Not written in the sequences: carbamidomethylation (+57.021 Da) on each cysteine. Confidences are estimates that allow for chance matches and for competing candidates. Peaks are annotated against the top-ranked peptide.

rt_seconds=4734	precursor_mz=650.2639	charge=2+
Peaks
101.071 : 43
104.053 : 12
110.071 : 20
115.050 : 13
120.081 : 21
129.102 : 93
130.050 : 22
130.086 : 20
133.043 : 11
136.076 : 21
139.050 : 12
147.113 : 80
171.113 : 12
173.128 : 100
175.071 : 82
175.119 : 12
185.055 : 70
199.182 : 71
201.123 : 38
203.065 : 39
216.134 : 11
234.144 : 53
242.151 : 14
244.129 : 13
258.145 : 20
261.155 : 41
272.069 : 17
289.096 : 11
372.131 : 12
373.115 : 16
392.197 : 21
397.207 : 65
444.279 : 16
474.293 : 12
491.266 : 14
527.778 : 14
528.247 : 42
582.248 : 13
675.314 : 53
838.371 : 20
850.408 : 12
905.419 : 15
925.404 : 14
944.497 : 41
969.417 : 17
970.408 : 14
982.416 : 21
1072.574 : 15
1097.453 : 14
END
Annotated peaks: y1 +K at 147.113, y2 +S at 234.144, y3 +Y at 397.207, y4 +M at 528.247, y5 +F at 675.314, y6 +Y at 838.371, y7 +S at 925.404, y8 +G at 982.416, y9 +D at 1097.453, b2 +DS at 203.065, y1-18 at 129.102, y1-17 at 130.086, y2-18 at 216.134, b2-18 at 185.055, a2 at 175.071, imm(M) at 104.053, imm(F) at 120.081, imm(Y) at 136.076
Peptide call: DSDGSYFMYSK
Posterior probability: 99%
Precursor mass error: +0.6 ppm | Explained intensity: 51% | Cleavages seen: 9 of 10 | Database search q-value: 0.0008 | Termini: one end was not made by the enzyme

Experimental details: enzyme=trypsin. Spectrometer: Q Exactive Plus.